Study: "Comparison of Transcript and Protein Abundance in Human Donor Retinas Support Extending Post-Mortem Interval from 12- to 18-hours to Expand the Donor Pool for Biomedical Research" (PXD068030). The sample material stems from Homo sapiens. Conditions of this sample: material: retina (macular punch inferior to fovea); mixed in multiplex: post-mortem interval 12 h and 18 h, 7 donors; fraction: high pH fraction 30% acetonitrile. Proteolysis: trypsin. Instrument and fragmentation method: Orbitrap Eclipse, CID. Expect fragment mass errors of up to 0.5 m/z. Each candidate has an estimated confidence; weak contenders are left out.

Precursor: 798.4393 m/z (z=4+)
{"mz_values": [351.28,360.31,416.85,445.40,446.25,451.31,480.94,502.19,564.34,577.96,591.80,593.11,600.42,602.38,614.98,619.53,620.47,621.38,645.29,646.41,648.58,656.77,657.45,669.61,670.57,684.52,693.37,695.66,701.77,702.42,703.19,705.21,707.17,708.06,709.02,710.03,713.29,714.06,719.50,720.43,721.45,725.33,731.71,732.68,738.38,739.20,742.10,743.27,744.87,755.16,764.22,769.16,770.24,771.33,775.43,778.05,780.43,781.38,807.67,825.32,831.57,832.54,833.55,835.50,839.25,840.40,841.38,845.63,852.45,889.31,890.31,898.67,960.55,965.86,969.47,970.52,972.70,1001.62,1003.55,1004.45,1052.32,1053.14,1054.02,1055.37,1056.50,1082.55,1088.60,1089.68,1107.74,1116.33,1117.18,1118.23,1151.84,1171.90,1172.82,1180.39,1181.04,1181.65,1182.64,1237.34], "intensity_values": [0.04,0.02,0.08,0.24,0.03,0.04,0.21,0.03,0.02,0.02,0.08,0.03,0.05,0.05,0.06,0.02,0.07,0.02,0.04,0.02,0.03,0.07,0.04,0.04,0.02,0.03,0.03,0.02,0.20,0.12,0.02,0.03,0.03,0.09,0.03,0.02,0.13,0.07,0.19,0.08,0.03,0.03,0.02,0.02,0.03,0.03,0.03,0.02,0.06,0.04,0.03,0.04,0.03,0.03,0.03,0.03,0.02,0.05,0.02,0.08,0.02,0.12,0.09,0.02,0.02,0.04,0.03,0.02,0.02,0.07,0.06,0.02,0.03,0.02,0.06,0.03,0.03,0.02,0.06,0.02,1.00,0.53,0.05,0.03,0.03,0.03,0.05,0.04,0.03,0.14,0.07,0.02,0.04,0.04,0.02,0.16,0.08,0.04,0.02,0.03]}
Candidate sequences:
1. [TMTpro]-TLTVLGAQPDLLSYEDLELAVGHLYR (very likely, 90%)
Modifications: a TMTpro tag on the N-terminus
Monoisotopic mass: 3189.7246 Da
Explained intensity: 46%
Bonds covered: 10 of 25
Species: Homo sapiens
Identified fragments: {"451.31": "y3 +LYR", "645.29": "y5 +GH", "708.06": "y12^2+", "1003.55": "y17^2+", "1052.32": "y18^2+ +P", "701.77": "y18^3+", "1116.33": "y19^2+ +Q", "1180.39": "y21^2+ +GA", "620.47": "b3 +[TMTpro]-TLT", "719.50": "b4 +V", "832.54": "b5 +L", "416.85": "b5^2+", "445.40": "b6^2+ +G", "960.55": "b7 +A", "480.94": "b7^2+", "1088.60": "b8 +Q", "602.38": "b3-H2O", "621.38": "b3 isotope", "720.43": "b4 isotope", "1089.68": "b8 isotope"}